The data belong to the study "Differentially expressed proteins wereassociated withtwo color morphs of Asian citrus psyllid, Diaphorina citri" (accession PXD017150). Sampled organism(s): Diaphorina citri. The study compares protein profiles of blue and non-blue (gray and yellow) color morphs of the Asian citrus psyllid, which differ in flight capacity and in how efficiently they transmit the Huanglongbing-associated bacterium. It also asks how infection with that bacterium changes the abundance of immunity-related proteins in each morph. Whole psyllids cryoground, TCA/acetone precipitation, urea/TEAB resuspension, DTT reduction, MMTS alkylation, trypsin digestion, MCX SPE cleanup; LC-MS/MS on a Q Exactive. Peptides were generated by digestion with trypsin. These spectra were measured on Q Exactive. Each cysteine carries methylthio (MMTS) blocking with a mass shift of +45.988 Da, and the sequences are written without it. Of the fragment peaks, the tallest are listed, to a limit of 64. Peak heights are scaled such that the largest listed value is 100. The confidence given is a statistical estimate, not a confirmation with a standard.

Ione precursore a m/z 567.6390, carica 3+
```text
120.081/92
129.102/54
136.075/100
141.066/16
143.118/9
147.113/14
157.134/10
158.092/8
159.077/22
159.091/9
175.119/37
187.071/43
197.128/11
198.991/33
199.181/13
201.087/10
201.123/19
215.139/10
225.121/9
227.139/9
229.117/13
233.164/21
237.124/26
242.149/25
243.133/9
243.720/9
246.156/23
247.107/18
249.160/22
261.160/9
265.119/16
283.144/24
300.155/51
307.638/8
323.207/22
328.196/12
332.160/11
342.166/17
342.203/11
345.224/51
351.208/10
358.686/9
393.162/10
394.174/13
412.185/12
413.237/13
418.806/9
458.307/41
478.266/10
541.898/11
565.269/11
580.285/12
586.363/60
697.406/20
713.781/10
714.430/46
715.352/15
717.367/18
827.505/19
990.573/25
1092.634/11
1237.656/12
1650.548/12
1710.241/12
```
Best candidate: GEIFYTYLQQIVAR
Conf.: 0.99
Mods: none | Elemental formula: C80H121N19O22 | Matched intensity: 61% | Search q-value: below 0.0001 | Source protein: Probable serine/threonine-protein kinase DDB_G0267514 (LOC113472516, A0A3Q0JI57) | Residues: 129-142 | Precursor neutral mass: 1699.895 Da | Stretches of unproven order: G1-E2, F4-T6
Annotated peaks: {"imm F": 120.081, "imm Y": 136.075, "y1-NH3": 158.092, "a2": 159.077, "y1": 175.119, "b2": 187.071, "int EI-CO": 215.139, "int IF-CO": 233.164, "int YT-CO": 237.124, "int LQ": 242.149, "int EI": 243.133, "y2": 246.156, "int YT-H2O": 247.107, "int IF": 261.160, "int YT": 265.119, "b3": 300.155, "y3-NH3": 328.196, "y3": 345.224, "int FYT-H2O": 394.174, "int FYT": 412.185, "y4": 458.307, "y5": 586.363, "y6-NH3": 697.406, "y6": 714.430, "y7": 827.505, "y8": 990.573, "y10-NH3": 1237.656}